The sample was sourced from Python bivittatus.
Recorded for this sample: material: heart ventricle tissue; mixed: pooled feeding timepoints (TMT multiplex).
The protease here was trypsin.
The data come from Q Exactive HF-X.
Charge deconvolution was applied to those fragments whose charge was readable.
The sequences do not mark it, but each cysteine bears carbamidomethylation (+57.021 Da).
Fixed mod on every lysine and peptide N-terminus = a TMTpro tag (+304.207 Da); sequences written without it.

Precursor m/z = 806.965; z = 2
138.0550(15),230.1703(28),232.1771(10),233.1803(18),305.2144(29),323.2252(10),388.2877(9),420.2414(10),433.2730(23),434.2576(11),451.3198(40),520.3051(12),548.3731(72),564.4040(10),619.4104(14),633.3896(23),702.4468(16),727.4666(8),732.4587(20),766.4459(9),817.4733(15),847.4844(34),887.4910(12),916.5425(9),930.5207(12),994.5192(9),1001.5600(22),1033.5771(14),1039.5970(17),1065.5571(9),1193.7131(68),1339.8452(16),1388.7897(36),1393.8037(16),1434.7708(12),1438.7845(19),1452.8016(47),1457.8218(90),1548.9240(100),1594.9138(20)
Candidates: {"QSLVDM[+15.9949]APK": "firm"}
Modified residues: oxidation on M6 | Intensity explained: 38% | Bonds covered: 8 of 8 | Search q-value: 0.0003 | From protein: DNA-directed RNA polymerases I, II, and III subunit RPABC1 (POLR2E, A0A9F2R505) | Residues: 116-124 | Neutral mass: 1611.915 Da
Peak identities: [(305.2144, "intact tag"), (433.2730, "b1"), (451.3198, "y1"), (520.3051, "b2"), (548.3731, "y2"), (619.4104, "y3"), (633.3896, "b3"), (702.4468, "y4-CH4SO"), (732.4587, "b4"), (766.4459, "y4"), (817.4733, "y5-CH4SO"), (847.4844, "b5"), (916.5425, "y6-CH4SO"), (930.5207, "b6-CH4SO"), (994.5192, "b6"), (1001.5600, "b7-CH4SO"), (1065.5571, "b7")]